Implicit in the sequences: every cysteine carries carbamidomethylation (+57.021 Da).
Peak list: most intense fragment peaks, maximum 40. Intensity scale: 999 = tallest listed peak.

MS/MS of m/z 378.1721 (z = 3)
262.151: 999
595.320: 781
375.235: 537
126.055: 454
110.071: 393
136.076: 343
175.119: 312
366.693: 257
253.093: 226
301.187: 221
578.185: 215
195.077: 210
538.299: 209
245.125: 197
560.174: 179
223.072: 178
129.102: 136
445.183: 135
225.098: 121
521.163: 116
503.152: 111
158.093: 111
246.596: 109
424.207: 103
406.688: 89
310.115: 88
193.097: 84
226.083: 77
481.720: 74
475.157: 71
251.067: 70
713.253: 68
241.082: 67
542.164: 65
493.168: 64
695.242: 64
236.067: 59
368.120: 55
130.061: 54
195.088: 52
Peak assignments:
ion	m/z
y2	262.15
y5	595.32
y3	375.24
immonium H	110.07
immonium Y	136.08
y1	175.12
y6^2	366.69
internal-DH	253.09
b5-NH3	578.19
y4	538.30
y2-NH3	245.13
internal-DH-CO	225.10
b4-NH3	521.16
y1-NH3	158.09
y7^2	424.21
internal-DHG	310.12
y8^2	481.72
internal-DDH	368.12
internal-HG	195.09
Call: [Acetyl]-QDDHGYISR (almost certain, 99%)
PTMs: acetylation on the N-terminus; Calculated monoisotopic mass: 1131.4945 Da; Error: -0.0 ppm; Matched intensity: 67%; From protein: Alpha-crystallin A chain (CRYAA, P02489); Residues: 104-112; Residues the ladder does not order: none

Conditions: Taxonomy: Homo sapiens. Sample details: clinical group: histologically normal; time: adult; material: retina; extract: SDS-PAGE gel protein fractionation; method: gel fractionation, LTQ Orbitrap Elite; fraction: 20. For digestion, trypsin was used. Tandem mass spectra were obtained by HCD.